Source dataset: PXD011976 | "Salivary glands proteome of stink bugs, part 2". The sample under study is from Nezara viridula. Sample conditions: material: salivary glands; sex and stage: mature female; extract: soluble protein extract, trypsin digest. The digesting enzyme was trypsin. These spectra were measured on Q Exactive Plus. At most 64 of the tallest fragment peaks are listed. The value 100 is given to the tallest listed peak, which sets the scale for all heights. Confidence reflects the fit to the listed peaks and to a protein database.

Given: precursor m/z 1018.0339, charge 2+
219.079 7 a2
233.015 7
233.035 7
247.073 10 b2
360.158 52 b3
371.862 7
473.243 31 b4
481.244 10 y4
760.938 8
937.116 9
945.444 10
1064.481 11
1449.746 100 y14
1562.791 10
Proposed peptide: N(deam)MIILPEMVGSIVGVYNGK (prob. 85%)
PTMs: deamidation on N1 | Theoretical neutral mass: 2034.0530 Da | Precursor error: +0.1 ppm | Backbone bonds with an ion: 5 of 18 | Protein match: 40S ribosomal protein S15 (NEZAVI_LOCUS9465, A0A9P0MPN6) | Protein positions: 85-103 | Precursor neutral mass: 2034.053 Da